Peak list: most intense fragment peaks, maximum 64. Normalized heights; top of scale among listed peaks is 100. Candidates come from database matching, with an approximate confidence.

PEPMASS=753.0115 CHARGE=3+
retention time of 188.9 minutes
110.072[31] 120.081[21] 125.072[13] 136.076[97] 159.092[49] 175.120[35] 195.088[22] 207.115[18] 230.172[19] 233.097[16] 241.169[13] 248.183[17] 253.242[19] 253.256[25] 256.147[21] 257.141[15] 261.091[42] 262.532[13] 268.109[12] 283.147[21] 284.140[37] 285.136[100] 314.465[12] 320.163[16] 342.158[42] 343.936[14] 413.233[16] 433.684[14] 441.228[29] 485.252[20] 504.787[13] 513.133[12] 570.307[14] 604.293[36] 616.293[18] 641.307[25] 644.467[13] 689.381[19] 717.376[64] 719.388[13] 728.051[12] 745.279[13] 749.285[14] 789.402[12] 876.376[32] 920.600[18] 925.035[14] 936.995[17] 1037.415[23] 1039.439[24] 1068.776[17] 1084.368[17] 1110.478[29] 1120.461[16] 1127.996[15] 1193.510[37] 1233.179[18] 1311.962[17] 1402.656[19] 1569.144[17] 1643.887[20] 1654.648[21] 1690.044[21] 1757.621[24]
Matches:
1. FHGVYLPWM(ox)AYMEMFYR [fairly high]
Chemical formula: C109H145N23O24S3; Calculated monoisotopic mass: 2255.9995 Da; Share of listed intensity explained: 57%; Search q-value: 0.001; Protein: Vitellogenin (MGAL_10B083961, A0A8B6F3S5); Taxon: Mytilus galloprovincialis; Measured neutral mass: 2256.013 Da; Stretches of unproven order: F1-H2, P7-M9, M12-E13, F15-Y16
Ion assignments: 285.14 b2; 136.08 imm. Y; 717.38 b6; 159.09 imm. W; 342.16 b3; 261.09 int. ME; 1193.51 y9-CH4SO; 284.14 int. PW; 604.29 b5; 175.12 y1; 876.38 y6; 110.07 imm. H; 1110.48 y8; 441.23 b4; 1039.44 y7; 195.09 int. HG; 256.15 int. PW-CO; 120.08 imm. F; 485.25 y3; 689.38 a6; 616.29 y4; 233.10 int. ME-CO; 320.16 int. GVY; 413.23 a4; 257.14 a2

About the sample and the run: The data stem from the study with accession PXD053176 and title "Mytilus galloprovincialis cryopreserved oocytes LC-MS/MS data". The sample derives from Mytilus galloprovincialis. Sample conditions: material: oocytes; multiplexed conditions: seawater control, DMSO 1.5 M, ethylene glycol 1.5 M, each cryoprotectant with flash freezing or monitored slow freezing; fraction: 8. The proteins were cleaved with trypsin. The measurements were made on LTQ Orbitrap Elite.